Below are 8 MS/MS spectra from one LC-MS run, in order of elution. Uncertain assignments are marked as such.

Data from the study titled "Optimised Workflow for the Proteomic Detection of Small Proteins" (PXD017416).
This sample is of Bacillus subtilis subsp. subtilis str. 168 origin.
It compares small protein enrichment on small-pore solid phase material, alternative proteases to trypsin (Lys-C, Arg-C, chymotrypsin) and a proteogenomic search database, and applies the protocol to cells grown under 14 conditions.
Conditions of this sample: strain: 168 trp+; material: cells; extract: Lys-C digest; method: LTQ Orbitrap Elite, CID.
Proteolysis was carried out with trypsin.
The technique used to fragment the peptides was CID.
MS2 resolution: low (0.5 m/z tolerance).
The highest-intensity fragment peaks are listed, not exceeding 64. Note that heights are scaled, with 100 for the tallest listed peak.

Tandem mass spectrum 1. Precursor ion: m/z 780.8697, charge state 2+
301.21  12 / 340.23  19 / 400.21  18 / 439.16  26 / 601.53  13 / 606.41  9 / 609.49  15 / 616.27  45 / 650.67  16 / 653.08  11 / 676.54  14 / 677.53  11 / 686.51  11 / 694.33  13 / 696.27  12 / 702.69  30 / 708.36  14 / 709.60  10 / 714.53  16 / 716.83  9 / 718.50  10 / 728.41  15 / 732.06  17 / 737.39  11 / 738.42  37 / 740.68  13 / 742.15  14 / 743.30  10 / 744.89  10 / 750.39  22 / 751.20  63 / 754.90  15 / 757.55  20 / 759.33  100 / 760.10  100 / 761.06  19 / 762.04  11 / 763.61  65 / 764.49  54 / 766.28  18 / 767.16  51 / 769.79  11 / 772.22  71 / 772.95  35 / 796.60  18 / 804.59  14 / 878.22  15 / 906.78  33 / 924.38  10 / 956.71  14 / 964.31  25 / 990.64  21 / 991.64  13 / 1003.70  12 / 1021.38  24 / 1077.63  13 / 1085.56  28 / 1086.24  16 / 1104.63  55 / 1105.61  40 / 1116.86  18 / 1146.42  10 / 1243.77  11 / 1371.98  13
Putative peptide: (carb)-NVTVNWQDDEVAK
Confidence: 80%
Interpreted peaks:
301.21  12 n/a / 340.23  19 b3-H2O / 400.21  18 n/a / 439.16  26 n/a / 601.53  13 n/a / 606.41  9 n/a / 609.49  15 n/a / 616.27  45 n/a / 650.67  16 n/a / 653.08  11 y11++ / 676.54  14 y6 / 677.53  11 n/a / 686.51  11 n/a / 694.33  13 n/a / 696.27  12 n/a / 702.69  30 y12++ / 708.36  14 n/a / 709.60  10 n/a / 714.53  16 n/a / 716.83  9 n/a / 718.50  10 n/a / 728.41  15 n/a / 732.06  17 n/a / 737.39  11 n/a / 738.42  37 n/a / 740.68  13 n/a / 742.15  14 n/a / 743.30  10 n/a / 744.89  10 n/a / 750.39  22 n/a / 751.20  63 n/a / 754.90  15 n/a / 757.55  20 b6 / 759.33  100 n/a / 760.10  100 n/a / 761.06  19 n/a / 762.04  11 n/a / 763.61  65 n/a / 764.49  54 n/a / 766.28  18 n/a / 767.16  51 n/a / 769.79  11 n/a / 772.22  71 p-H2O++ / 772.95  35 n/a / 796.60  18 n/a / 804.59  14 y7 / 878.22  15 n/a / 906.78  33 n/a / 924.38  10 n/a / 956.71  14 n/a / 964.31  25 n/a / 990.64  21 y8 / 991.64  13 y8 13C / 1003.70  12 n/a / 1021.38  24 n/a / 1077.63  13 n/a / 1085.56  28 n/a / 1086.24  16 n/a / 1104.63  55 y9 / 1105.61  40 y9 13C / 1116.86  18 n/a / 1146.42  10 n/a / 1243.77  11 n/a / 1371.98  13 n/a

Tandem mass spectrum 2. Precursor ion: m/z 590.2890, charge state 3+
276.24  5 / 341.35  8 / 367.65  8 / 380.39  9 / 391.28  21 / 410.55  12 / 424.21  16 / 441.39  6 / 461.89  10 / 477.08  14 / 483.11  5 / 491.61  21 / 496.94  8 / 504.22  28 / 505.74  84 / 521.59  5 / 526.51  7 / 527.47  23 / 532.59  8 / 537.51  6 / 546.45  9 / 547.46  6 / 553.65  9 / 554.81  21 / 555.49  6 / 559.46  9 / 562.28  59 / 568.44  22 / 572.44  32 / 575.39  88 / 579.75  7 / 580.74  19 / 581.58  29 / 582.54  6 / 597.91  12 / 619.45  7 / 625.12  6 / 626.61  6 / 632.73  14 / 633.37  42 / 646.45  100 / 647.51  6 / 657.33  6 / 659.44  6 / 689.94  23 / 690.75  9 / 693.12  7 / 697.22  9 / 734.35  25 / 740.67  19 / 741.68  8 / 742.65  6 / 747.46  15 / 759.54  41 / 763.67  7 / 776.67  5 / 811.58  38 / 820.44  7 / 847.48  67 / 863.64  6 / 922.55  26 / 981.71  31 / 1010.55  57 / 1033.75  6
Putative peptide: (carb)-HHSDVDIYIAALDEK
Confidence: 85%
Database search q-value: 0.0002
Stretches of unproven order: H1-V5, E14-K15
Interpreted peaks:
276.24  5 y2 / 341.35  8 n/a / 367.65  8 n/a / 380.39  9 y7++ / 391.28  21 y3 / 410.55  12 n/a / 424.21  16 b7++ / 441.39  6 n/a / 461.89  10 y8++ / 477.08  14 n/a / 483.11  5 n/a / 491.61  21 n/a / 496.94  8 b8-H2O++ / 504.22  28 y4 / 505.74  84 b8++ / 521.59  5 n/a / 526.51  7 n/a / 527.47  23 n/a / 532.59  8 n/a / 537.51  6 n/a / 546.45  9 n/a / 547.46  6 n/a / 553.65  9 n/a / 554.81  21 n/a / 555.49  6 n/a / 559.46  9 n/a / 562.28  59 b9++ / 568.44  22 n/a / 572.44  32 n/a / 575.39  88 y5 / 579.75  7 n/a / 580.74  19 n/a / 581.58  29 n/a / 582.54  6 n/a / 597.91  12 b10++ / 619.45  7 b5 / 625.12  6 n/a / 626.61  6 n/a / 632.73  14 n/a / 633.37  42 b11++ / 646.45  100 y6 / 647.51  6 y6 13C / 657.33  6 n/a / 659.44  6 n/a / 689.94  23 b12++ / 690.75  9 n/a / 693.12  7 n/a / 697.22  9 n/a / 734.35  25 b6 / 740.67  19 n/a / 741.68  8 n/a / 742.65  6 n/a / 747.46  15 b13++ / 759.54  41 y7 / 763.67  7 n/a / 776.67  5 n/a / 811.58  38 n/a / 820.44  7 n/a / 847.48  67 b7 / 863.64  6 n/a / 922.55  26 y8 / 981.71  31 n/a / 1010.55  57 b8 / 1033.75  6 n/a

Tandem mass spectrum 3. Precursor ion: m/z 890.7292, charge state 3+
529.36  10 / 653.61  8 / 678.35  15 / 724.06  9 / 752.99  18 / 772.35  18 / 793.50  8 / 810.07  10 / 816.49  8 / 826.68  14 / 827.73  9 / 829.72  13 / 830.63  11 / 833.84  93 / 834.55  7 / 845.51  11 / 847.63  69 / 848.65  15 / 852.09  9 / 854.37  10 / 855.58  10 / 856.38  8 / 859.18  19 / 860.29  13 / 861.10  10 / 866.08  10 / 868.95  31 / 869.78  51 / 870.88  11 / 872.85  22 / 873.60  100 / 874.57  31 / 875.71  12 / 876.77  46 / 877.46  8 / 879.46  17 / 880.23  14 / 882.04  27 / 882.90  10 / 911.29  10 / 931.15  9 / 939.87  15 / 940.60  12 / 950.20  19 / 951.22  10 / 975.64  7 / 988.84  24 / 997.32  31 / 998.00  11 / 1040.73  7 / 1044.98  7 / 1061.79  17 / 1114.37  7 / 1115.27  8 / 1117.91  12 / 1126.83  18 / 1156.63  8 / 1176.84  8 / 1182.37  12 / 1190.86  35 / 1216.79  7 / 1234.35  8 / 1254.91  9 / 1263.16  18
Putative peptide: (carb)-ELRTNDRYSNGSFFFDEEESGK
Confidence: 30%
Interpreted peaks:
529.36  10 n/a / 653.61  8 n/a / 678.35  15 y6 / 724.06  9 n/a / 752.99  18 n/a / 772.35  18 b6 / 793.50  8 y7 / 810.07  10 n/a / 816.49  8 n/a / 826.68  14 n/a / 827.73  9 n/a / 829.72  13 n/a / 830.63  11 n/a / 833.84  93 y21+++ / 834.55  7 n/a / 845.51  11 n/a / 847.63  69 n/a / 848.65  15 n/a / 852.09  9 n/a / 854.37  10 n/a / 855.58  10 n/a / 856.38  8 n/a / 859.18  19 n/a / 860.29  13 n/a / 861.10  10 n/a / 866.08  10 b14++ / 868.95  31 n/a / 869.78  51 n/a / 870.88  11 n/a / 872.85  22 n/a / 873.60  100 n/a / 874.57  31 n/a / 875.71  12 n/a / 876.77  46 n/a / 877.46  8 n/a / 879.46  17 n/a / 880.23  14 n/a / 882.04  27 n/a / 882.90  10 n/a / 911.29  10 n/a / 931.15  9 n/a / 939.87  15 n/a / 940.60  12 n/a / 950.20  19 y16++ / 951.22  10 n/a / 975.64  7 n/a / 988.84  24 n/a / 997.32  31 b16++ / 998.00  11 n/a / 1040.73  7 n/a / 1044.98  7 n/a / 1061.79  17 b17++ / 1114.37  7 n/a / 1115.27  8 y19++ / 1117.91  12 n/a / 1126.83  18 n/a / 1156.63  8 n/a / 1176.84  8 n/a / 1182.37  12 n/a / 1190.86  35 b19++ / 1216.79  7 n/a / 1234.35  8 y10 or b20++ / 1254.91  9 n/a / 1263.16  18 n/a

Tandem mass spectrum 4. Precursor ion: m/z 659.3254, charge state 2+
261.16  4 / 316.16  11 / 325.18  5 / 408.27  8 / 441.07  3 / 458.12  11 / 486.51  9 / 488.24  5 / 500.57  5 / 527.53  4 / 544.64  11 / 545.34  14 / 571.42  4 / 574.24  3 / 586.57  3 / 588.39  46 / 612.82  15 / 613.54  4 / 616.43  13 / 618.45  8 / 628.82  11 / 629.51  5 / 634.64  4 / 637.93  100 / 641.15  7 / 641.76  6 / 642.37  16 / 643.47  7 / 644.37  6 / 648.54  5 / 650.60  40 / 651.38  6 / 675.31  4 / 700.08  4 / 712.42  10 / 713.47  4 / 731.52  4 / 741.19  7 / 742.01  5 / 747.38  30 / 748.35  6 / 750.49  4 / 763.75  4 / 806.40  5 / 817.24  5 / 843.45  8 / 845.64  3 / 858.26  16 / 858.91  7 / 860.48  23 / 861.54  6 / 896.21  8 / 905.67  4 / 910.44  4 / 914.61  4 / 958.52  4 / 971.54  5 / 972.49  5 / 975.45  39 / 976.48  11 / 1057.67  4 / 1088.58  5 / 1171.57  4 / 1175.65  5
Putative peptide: (carb)-VSIDISDHFNK
Confidence: 80%
Interpreted peaks:
261.16  4 y2 / 316.16  11 n/a / 325.18  5 b3-H2O / 408.27  8 y3 / 441.07  3 n/a / 458.12  11 b4 / 486.51  9 n/a / 488.24  5 y8++ / 500.57  5 n/a / 527.53  4 n/a / 544.64  11 y9++ / 545.34  14 y4 / 571.42  4 b5 / 574.24  3 n/a / 586.57  3 n/a / 588.39  46 y10++ / 612.82  15 n/a / 613.54  4 n/a / 616.43  13 n/a / 618.45  8 n/a / 628.82  11 n/a / 629.51  5 n/a / 634.64  4 n/a / 637.93  100 n/a / 641.15  7 n/a / 641.76  6 n/a / 642.37  16 y5-H2O / 643.47  7 y5-H2O 13C / 644.37  6 n/a / 648.54  5 n/a / 650.60  40 p-H2O++ / 651.38  6 n/a / 675.31  4 n/a / 700.08  4 n/a / 712.42  10 n/a / 713.47  4 n/a / 731.52  4 n/a / 741.19  7 n/a / 742.01  5 n/a / 747.38  30 y6 / 748.35  6 y6 13C / 750.49  4 n/a / 763.75  4 n/a / 806.40  5 n/a / 817.24  5 n/a / 843.45  8 y7-NH3 / 845.64  3 n/a / 858.26  16 n/a / 858.91  7 n/a / 860.48  23 y7 / 861.54  6 y7 13C / 896.21  8 n/a / 905.67  4 n/a / 910.44  4 b8 / 914.61  4 n/a / 958.52  4 y8-NH3 / 971.54  5 n/a / 972.49  5 n/a / 975.45  39 y8 / 976.48  11 y8 13C / 1057.67  4 b9 / 1088.58  5 y9 / 1171.57  4 b10 / 1175.65  5 y10

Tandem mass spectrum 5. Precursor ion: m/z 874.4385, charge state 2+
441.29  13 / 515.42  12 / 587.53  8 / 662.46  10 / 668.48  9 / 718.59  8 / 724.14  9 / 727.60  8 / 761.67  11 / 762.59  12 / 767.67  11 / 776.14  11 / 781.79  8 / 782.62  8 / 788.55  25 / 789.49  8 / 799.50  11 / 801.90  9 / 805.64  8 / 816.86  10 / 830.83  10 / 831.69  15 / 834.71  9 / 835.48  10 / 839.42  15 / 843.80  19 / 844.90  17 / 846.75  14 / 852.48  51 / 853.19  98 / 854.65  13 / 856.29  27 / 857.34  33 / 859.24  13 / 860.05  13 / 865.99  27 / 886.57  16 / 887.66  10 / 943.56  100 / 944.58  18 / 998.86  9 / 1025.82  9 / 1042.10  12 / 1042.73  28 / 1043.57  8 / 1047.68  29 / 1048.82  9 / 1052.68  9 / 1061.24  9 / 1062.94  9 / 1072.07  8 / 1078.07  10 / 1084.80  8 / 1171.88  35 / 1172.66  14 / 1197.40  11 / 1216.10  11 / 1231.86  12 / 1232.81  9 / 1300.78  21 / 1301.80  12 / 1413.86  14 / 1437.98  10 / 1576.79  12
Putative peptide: (carb)-KYIEEVGSMNIFFK
Confidence: 85%
Not ruled out: K(carb)YIEEVGSMNIFFK (confidence 5%)
The fragments leave the site open.
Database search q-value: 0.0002
Stretches of unproven order: N10-I11, F12-K14
Interpreted peaks for the leading candidate:
441.29  13 y3 / 515.42  12 n/a / 587.53  8 n/a / 662.46  10 n/a / 668.48  9 y5 / 718.59  8 n/a / 724.14  9 n/a / 727.60  8 n/a / 761.67  11 n/a / 762.59  12 n/a / 767.67  11 n/a / 776.14  11 n/a / 781.79  8 n/a / 782.62  8 n/a / 788.55  25 b6-NH3 / 789.49  8 b6-NH3 13C / 799.50  11 y6 / 801.90  9 n/a / 805.64  8 b6 / 816.86  10 n/a / 830.83  10 n/a / 831.69  15 n/a / 834.71  9 n/a / 835.48  10 n/a / 839.42  15 n/a / 843.80  19 n/a / 844.90  17 n/a / 846.75  14 n/a / 852.48  51 n/a / 853.19  98 n/a / 854.65  13 n/a / 856.29  27 n/a / 857.34  33 n/a / 859.24  13 n/a / 860.05  13 n/a / 865.99  27 n/a / 886.57  16 y7 / 887.66  10 y7 13C / 943.56  100 y8 / 944.58  18 y8 13C / 998.86  9 n/a / 1025.82  9 n/a / 1042.10  12 n/a / 1042.73  28 y9 / 1043.57  8 y9 13C / 1047.68  29 n/a / 1048.82  9 n/a / 1052.68  9 a9 / 1061.24  9 n/a / 1062.94  9 n/a / 1072.07  8 n/a / 1078.07  10 n/a / 1084.80  8 n/a / 1171.88  35 y10 / 1172.66  14 n/a / 1197.40  11 n/a / 1216.10  11 n/a / 1231.86  12 n/a / 1232.81  9 n/a / 1300.78  21 y11 / 1301.80  12 y11 13C / 1413.86  14 y12 / 1437.98  10 n/a / 1576.79  12 y13

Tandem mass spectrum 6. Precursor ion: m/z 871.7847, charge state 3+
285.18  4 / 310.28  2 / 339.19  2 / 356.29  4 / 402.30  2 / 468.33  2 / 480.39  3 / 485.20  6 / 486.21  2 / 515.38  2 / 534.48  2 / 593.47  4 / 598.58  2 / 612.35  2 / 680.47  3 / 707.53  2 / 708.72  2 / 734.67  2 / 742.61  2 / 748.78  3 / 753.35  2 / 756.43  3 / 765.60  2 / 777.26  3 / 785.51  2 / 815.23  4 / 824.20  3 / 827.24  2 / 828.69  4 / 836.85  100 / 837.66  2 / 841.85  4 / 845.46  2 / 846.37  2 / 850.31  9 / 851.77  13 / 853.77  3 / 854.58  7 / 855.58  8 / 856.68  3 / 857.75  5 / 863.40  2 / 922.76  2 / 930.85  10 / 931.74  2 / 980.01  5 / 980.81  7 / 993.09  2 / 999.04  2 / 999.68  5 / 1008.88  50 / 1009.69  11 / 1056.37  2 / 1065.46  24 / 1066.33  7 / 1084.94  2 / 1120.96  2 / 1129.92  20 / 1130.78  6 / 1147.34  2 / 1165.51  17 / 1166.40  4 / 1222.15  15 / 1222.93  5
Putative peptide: (carb)-QLAEIGVNVFYHTAVGDNPERLK
Confidence: 35%
Interpreted peaks:
285.18  4 b2 / 310.28  2 n/a / 339.19  2 n/a / 356.29  4 b3 / 402.30  2 n/a / 468.33  2 n/a / 480.39  3 n/a / 485.20  6 b4 / 486.21  2 b4 13C / 515.38  2 n/a / 534.48  2 n/a / 593.47  4 n/a / 598.58  2 n/a / 612.35  2 n/a / 680.47  3 n/a / 707.53  2 n/a / 708.72  2 n/a / 734.67  2 n/a / 742.61  2 n/a / 748.78  3 n/a / 753.35  2 n/a / 756.43  3 y6 / 765.60  2 n/a / 777.26  3 n/a / 785.51  2 n/a / 815.23  4 n/a / 824.20  3 y14++ / 827.24  2 n/a / 828.69  4 n/a / 836.85  100 n/a / 837.66  2 n/a / 841.85  4 n/a / 845.46  2 n/a / 846.37  2 n/a / 850.31  9 b8-H2O / 851.77  13 n/a / 853.77  3 n/a / 854.58  7 n/a / 855.58  8 n/a / 856.68  3 n/a / 857.75  5 n/a / 863.40  2 n/a / 922.76  2 n/a / 930.85  10 y16++ / 931.74  2 n/a / 980.01  5 y17++ / 980.81  7 n/a / 993.09  2 n/a / 999.04  2 n/a / 999.68  5 n/a / 1008.88  50 y18++ / 1009.69  11 n/a / 1056.37  2 n/a / 1065.46  24 y19++ / 1066.33  7 n/a / 1084.94  2 n/a / 1120.96  2 n/a / 1129.92  20 y20++ / 1130.78  6 n/a / 1147.34  2 n/a / 1165.51  17 y21++ / 1166.40  4 n/a / 1222.15  15 n/a / 1222.93  5 n/a

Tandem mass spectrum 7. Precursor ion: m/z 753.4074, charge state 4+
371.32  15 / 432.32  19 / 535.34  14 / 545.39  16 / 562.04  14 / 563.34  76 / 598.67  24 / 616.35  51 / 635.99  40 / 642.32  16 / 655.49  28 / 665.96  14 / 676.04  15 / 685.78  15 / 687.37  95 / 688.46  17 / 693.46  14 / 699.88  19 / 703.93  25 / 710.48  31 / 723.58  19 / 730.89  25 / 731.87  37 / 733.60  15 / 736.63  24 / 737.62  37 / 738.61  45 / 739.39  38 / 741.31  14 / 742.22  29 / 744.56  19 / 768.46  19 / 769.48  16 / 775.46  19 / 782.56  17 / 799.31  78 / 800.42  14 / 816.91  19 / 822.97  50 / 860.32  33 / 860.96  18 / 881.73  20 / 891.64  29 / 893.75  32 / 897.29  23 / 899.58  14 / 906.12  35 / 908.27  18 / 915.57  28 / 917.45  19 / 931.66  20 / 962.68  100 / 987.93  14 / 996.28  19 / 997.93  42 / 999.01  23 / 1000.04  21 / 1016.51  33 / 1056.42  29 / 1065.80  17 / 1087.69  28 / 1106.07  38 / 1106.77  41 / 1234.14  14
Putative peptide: (cam)-TNRLIIIDEANPRC(cam)SIATDIAALVADK
Confidence: 35%
Not ruled out: (cam)-TNRLIIIDEANPRC(cam)SIATDIAAIVADK (confidence 35%)
Leucine and isoleucine cannot be told apart here.
Interpreted peaks for the leading candidate:
371.32  15 n/a / 432.32  19 y4 / 535.34  14 n/a / 545.39  16 y5 / 562.04  14 n/a / 563.34  76 b9++ / 598.67  24 n/a / 616.35  51 y6 / 635.99  40 n/a / 642.32  16 b16+++ / 655.49  28 b5 / 665.96  14 b17+++ / 676.04  15 n/a / 685.78  15 n/a / 687.37  95 y7 / 688.46  17 y7 13C / 693.46  14 n/a / 699.88  19 n/a / 703.93  25 n/a / 710.48  31 n/a / 723.58  19 n/a / 730.89  25 n/a / 731.87  37 n/a / 733.60  15 n/a / 736.63  24 n/a / 737.62  37 n/a / 738.61  45 n/a / 739.39  38 n/a / 741.31  14 n/a / 742.22  29 n/a / 744.56  19 n/a / 768.46  19 b6 / 769.48  16 n/a / 775.46  19 n/a / 782.56  17 b13++ or y8-H2O / 799.31  78 b21+++ / 800.42  14 n/a / 816.91  19 n/a / 822.97  50 b22+++ / 860.32  33 n/a / 860.96  18 n/a / 881.73  20 b7 / 891.64  29 n/a / 893.75  32 b24+++ / 897.29  23 n/a / 899.58  14 n/a / 906.12  35 b15++ / 908.27  18 y17++ / 915.57  28 y9 / 917.45  19 b25+++ / 931.66  20 n/a / 962.68  100 b16++ / 987.93  14 n/a / 996.28  19 n/a / 997.93  42 b17++ / 999.01  23 n/a / 1000.04  21 n/a / 1016.51  33 y10 / 1056.42  29 n/a / 1065.80  17 y20++ / 1087.69  28 y11 / 1106.07  38 b19++ / 1106.77  41 n/a / 1234.14  14 b22++

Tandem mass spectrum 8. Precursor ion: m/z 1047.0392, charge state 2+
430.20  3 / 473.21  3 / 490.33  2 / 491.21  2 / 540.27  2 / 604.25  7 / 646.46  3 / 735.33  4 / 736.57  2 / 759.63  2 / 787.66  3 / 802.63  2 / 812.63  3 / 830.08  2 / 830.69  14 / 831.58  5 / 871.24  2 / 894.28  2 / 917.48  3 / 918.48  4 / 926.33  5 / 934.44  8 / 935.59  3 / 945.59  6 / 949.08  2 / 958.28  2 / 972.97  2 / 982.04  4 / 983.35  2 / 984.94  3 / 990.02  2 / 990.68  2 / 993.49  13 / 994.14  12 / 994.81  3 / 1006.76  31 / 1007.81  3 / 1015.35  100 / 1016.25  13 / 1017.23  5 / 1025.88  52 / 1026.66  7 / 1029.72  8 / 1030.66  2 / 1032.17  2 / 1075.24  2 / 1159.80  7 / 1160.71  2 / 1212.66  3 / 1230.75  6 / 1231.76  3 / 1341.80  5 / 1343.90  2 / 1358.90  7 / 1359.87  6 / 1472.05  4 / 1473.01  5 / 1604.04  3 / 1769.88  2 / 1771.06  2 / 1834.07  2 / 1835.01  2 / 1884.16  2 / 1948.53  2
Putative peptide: (carb)-AQM(ox)TMIQAITDALRTELK
Confidence: 75%
Not ruled out: (carb)-AQMTM(ox)IQAITDALRTELK (confidence 10%)
The fragments leave the site open.
Interpreted peaks for the leading candidate:
430.20  3 n/a / 473.21  3 n/a / 490.33  2 y4 / 491.21  2 b4 / 540.27  2 n/a / 604.25  7 b5-H2O / 646.46  3 y5 / 735.33  4 b6 / 736.57  2 n/a / 759.63  2 y6 / 787.66  3 n/a / 802.63  2 n/a / 812.63  3 y7-H2O / 830.08  2 n/a / 830.69  14 y7 / 831.58  5 y7 13C / 871.24  2 n/a / 894.28  2 n/a / 917.48  3 b8-NH3 / 918.48  4 n/a / 926.33  5 y16++ / 934.44  8 b8 / 935.59  3 b8 13C / 945.59  6 y8 / 949.08  2 n/a / 958.28  2 n/a / 972.97  2 n/a / 982.04  4 n/a / 983.35  2 n/a / 984.94  3 n/a / 990.02  2 n/a / 990.68  2 n/a / 993.49  13 n/a / 994.14  12 n/a / 994.81  3 n/a / 1006.76  31 n/a / 1007.81  3 n/a / 1015.35  100 n/a / 1016.25  13 n/a / 1017.23  5 n/a / 1025.88  52 n/a / 1026.66  7 n/a / 1029.72  8 n/a / 1030.66  2 n/a / 1032.17  2 n/a / 1075.24  2 n/a / 1159.80  7 y10 / 1160.71  2 y10 13C / 1212.66  3 y11-H2O / 1230.75  6 y11 / 1231.76  3 y11 13C / 1341.80  5 y12-NH3 / 1343.90  2 n/a / 1358.90  7 y12 / 1359.87  6 y12 13C / 1472.05  4 y13 / 1473.01  5 n/a / 1604.04  3 b14 / 1769.88  2 n/a / 1771.06  2 n/a / 1834.07  2 n/a / 1835.01  2 n/a / 1884.16  2 n/a / 1948.53  2 n/a